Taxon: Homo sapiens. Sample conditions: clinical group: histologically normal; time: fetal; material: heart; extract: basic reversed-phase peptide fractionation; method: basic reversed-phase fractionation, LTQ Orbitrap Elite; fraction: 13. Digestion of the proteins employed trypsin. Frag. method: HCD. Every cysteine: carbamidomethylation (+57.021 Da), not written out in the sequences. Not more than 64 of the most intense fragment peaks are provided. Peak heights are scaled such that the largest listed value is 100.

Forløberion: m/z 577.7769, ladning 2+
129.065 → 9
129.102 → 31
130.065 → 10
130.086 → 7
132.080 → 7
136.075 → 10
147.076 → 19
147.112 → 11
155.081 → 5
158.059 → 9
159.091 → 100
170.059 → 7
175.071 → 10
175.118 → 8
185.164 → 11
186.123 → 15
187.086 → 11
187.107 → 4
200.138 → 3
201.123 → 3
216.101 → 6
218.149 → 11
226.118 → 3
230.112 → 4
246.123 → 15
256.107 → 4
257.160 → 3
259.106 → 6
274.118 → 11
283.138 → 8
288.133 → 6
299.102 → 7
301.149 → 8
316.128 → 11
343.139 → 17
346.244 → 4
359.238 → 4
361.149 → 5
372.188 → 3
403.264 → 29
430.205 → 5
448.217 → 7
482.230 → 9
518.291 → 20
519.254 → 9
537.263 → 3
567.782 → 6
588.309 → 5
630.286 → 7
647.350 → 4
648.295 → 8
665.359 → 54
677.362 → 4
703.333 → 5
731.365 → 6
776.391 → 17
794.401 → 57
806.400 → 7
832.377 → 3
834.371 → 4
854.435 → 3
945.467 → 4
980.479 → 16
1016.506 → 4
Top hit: SSWEFDGKAK
Assignment confidence: high, 99%
Formula: C52H75N13O17
Precursor error: -1.0 ppm
Cleavages seen: 8 of 9
From protein: Titin (TTN, Q8WZ42)
Location: 16769-16778
Taxon: Homo sapiens
Neutral mass: 1153.539 Da
Order not shown by the fragments: none
Peak identities: 159.09 imm(W); 794.40 y7; 665.36 y6; 129.10 y1-H2O; 403.26 y4; 518.29 y5; 147.08 a2; 343.14 b3-H2O; 776.39 y7-H2O; 980.48 y8; 186.12 internal GK; 246.12 internal SW-CO; 316.13 internal WE; 274.12 internal SW; 218.15 y2; 147.11 y1; 175.07 b2; 482.23 y8-NH3++; 301.15 internal DGK; 448.22 internal FDGK; 130.09 y1-NH3; 288.13 internal WE-CO; 361.15 b3; 256.11 internal SW-H2O; 647.35 y6-H2O; 346.24 y3; 200.14 y2-H2O; 372.19 internal DGKA; 257.16 internal GKA; 201.12 y2-NH3